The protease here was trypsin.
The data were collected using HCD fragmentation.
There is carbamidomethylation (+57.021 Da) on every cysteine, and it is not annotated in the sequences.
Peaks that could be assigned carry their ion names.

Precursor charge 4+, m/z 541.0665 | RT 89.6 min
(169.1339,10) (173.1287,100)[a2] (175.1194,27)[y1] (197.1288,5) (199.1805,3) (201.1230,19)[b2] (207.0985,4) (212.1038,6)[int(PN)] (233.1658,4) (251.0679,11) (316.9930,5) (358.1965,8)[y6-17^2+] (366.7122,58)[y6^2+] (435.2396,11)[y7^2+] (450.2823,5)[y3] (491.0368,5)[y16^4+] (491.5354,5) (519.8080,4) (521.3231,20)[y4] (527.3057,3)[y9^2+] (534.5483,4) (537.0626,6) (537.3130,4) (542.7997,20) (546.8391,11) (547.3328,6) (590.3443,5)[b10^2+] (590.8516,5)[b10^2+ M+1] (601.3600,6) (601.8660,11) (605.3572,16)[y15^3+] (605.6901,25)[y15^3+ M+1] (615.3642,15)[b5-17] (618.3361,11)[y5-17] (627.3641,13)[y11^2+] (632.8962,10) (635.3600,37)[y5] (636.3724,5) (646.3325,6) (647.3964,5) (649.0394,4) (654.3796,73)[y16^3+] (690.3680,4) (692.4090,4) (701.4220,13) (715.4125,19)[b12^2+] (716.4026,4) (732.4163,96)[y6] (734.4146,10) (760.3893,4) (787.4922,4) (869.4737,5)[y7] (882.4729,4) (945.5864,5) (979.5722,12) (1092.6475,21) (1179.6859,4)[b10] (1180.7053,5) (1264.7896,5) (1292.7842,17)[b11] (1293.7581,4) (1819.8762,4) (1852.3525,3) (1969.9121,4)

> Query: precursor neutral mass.
Subtract 1.00728 from the m/z and multiply the result by 4: 2160.237 Da.

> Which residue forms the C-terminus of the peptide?
That is arginine (R).

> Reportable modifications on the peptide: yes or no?
No.

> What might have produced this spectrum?
SLFKRLYSLALHPNAFKR
P(correct): 0.99